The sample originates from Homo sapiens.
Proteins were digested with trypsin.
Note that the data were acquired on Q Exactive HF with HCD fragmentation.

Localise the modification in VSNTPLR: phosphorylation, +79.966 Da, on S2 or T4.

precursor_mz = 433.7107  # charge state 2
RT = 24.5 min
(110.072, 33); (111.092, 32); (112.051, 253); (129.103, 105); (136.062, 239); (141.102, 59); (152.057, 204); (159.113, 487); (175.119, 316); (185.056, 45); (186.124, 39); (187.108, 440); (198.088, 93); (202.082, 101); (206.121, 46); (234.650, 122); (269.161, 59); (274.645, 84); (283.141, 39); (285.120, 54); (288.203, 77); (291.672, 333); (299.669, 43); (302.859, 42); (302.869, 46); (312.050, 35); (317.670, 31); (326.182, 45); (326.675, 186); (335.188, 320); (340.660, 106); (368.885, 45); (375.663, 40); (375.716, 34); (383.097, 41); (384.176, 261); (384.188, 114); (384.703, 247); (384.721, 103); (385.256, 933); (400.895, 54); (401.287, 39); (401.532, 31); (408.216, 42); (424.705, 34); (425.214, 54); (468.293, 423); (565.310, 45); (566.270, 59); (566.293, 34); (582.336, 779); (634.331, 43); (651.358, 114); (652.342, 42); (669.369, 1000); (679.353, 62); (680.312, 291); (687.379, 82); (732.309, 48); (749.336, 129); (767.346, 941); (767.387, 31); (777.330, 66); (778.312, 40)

T4 accounts for b2 at 187.108, y5^2 at 340.660 and y5 at 680.312, which S2 cannot do. site: T4 | peptide: VSNT(ph)PLR.

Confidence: 99%
Annotation: {"159.11": "a2", "175.12": "y1", "187.11": "b2", "202.08": "int SN", "234.65": "y4-H3PO4^2", "283.14": "b3-H2O", "288.20": "y2", "291.67": "y5-H3PO4^2", "335.19": "y6-H3PO4^2", "340.66": "y5^2", "375.66": "y6-NH3^2", "383.10": "int SNT(ph)", "384.18": "y6^2", "384.19": "b4-H3PO4", "384.72": "parent-H3PO4^2", "385.26": "y3", "424.71": "parent-H2O^2", "468.29": "y4-H3PO4", "566.27": "y4", "582.34": "y5-H3PO4", "669.37": "y6-H3PO4", "680.31": "y5", "749.34": "y6-H2O", "767.35": "y6"}